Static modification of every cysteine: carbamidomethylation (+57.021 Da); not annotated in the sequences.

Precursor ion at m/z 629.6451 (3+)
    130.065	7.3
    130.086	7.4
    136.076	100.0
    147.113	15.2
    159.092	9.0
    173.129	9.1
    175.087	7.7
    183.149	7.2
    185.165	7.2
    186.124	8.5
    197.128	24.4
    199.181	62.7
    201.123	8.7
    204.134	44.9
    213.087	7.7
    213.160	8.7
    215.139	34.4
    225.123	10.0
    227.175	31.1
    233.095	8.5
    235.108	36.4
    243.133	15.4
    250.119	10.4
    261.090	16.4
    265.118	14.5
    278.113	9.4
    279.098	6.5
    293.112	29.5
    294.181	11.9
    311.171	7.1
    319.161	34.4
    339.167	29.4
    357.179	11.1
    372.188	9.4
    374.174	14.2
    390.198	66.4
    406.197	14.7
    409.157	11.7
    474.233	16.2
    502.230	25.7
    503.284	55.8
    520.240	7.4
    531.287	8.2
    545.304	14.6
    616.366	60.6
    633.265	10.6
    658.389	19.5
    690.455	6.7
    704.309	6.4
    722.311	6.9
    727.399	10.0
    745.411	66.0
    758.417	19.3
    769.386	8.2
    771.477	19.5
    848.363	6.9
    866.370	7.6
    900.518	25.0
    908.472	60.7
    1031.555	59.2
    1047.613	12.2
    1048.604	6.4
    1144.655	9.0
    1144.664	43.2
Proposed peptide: EINYMAGSLYELIADGK
How sure: 99%
Bonds covered: 13 of 16 | Measured neutral mass: 1885.913 Da
Fragment annotation: y(1)-NH3 (130.09) | Imm-Y (136.08) | y(1) (147.11) | int. SL-CO (173.13) | y(2)-H2O (186.12) | int. LI-CO (199.18) | int. SL (201.12) | y(2) (204.13) | a(2) (215.14) | b(2)-H2O (225.12) | int. LI (227.18) | b(2) (243.13) | int. NY-CO (250.12) | int. YE-CO (265.12) | int. NY (278.11) | int. YE (293.11) | y(3) (319.16) | b(3)-H2O (339.17) | b(3) (357.18) | y(4)-H2O (372.19) | y(4) (390.20) | int. LYE (406.20) | int. NYM (409.16) | b(4)-H2O (502.23) | y(5) (503.28) | b(4) (520.24) | y(6) (616.37) | b(5)-H2O (633.27) | b(6)-H2O (704.31) | b(6) (722.31) | y(7)-H2O (727.40) | y(7) (745.41) | b(8)-H2O (848.36) | b(8) (866.37) | y(8) (908.47)

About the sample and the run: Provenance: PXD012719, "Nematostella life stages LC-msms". Sampled organism(s): Nematostella vectensis. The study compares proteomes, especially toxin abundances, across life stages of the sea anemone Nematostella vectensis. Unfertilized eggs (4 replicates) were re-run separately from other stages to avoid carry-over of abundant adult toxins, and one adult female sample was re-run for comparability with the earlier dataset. The digest was prepared with trypsin. The measurements were made on Q Exactive. Note that fragments of known charge are reported as if singly charged.